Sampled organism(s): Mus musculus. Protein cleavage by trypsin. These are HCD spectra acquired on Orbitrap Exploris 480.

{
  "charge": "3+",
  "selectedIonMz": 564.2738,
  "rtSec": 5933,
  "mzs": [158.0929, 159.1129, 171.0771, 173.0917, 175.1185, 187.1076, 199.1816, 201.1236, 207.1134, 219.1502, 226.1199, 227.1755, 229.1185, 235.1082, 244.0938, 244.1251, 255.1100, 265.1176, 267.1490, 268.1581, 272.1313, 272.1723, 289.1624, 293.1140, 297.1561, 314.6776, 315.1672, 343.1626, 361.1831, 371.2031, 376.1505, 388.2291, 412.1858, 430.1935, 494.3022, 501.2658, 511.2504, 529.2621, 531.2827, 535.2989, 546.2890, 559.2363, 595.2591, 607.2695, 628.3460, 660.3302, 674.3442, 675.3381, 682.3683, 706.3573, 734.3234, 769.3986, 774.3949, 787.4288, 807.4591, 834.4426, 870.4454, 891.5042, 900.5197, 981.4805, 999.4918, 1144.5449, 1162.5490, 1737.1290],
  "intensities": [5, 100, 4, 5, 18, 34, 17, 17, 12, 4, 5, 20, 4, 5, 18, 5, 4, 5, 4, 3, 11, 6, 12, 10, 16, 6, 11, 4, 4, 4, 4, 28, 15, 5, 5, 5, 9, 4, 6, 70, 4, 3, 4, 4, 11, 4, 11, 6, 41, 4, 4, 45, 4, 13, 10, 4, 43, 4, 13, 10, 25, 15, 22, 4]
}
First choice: SVADGVYETSFFVNR
How sure: 99%
Chemical formula: C76H111N19O25
Calculated mass: 1689.7999 Da
Error: -0.2 ppm
Share of listed intensity explained: 68%
Neutral mass: 1689.800 Da
Order taken from the database: S1-V2, A3-G5
Fragment assignments: [(159.1129, "a2"), (535.2989, "y4"), (769.3986, "y6"), (870.4454, "y7"), (682.3683, "y5"), (187.1076, "b2"), (388.2291, "y3"), (999.4918, "y8"), (1162.5490, "y9"), (175.1185, "y1"), (244.0938, "int(ADG)"), (412.1858, "b5-H2O"), (1144.5449, "y9-H2O"), (207.1134, "int(SF-CO)"), (289.1624, "y2"), (981.4805, "y8-H2O"), (293.1140, "int(YE)"), (511.2504, "b6-H2O"), (430.1935, "b5"), (265.1176, "int(YE-CO)"), (235.1082, "int(SF)"), (501.2658, "a6"), (158.0929, "y1-NH3"), (343.1626, "int(VADG)"), (371.2031, "y3-NH3"), (529.2621, "b6")]